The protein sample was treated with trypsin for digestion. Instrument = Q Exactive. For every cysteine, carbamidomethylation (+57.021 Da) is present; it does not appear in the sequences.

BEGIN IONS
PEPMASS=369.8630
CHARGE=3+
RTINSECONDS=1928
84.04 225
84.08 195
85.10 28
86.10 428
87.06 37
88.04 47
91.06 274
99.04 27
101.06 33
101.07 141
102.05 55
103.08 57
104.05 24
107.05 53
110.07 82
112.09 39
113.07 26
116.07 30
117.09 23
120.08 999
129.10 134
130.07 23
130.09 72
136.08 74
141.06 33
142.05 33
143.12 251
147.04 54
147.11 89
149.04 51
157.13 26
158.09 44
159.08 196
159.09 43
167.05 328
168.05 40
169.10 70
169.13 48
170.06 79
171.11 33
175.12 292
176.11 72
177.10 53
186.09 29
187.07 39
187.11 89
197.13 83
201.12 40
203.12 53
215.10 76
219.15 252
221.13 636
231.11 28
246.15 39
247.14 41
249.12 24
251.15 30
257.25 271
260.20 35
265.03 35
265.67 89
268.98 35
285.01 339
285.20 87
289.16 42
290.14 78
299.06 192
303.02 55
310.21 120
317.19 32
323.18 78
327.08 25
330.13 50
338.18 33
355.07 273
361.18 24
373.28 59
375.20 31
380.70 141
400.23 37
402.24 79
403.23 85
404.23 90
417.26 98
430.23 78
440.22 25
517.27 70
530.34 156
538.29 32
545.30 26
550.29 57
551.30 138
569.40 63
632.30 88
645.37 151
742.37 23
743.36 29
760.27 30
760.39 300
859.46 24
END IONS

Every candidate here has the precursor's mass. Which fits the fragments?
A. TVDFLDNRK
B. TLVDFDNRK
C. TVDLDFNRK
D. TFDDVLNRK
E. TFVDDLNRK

E, peptide TFVDDLNRK. Totals of matched b and y ions: 5 for A, 2 for B, 3 for C, 7 for D and 11 for E.

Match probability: 0.99
What each peak is: [(84.08, "K-NH3 immonium"), (86.10, "L/I immonium"), (87.06, "N immonium"), (88.04, "D immonium"), (112.09, "R-NH3 immonium"), (120.08, "F immonium"), (129.10, "y(1)-H2O"), (130.09, "y(1)-NH3"), (147.11, "y(1)"), (221.13, "a(2)"), (231.11, "b(2)-H2O"), (249.12, "b(2)"), (265.67, "y(4)++"), (285.20, "y(2)-H2O"), (323.18, "y(5)++"), (330.13, "int VDD"), (380.70, "y(6)++"), (400.23, "y(3)-NH3"), (417.26, "y(3)"), (430.23, "y(7)++"), (530.34, "y(4)"), (645.37, "y(5)"), (743.36, "y(6)-NH3"), (760.39, "y(6)"), (859.46, "y(7)")]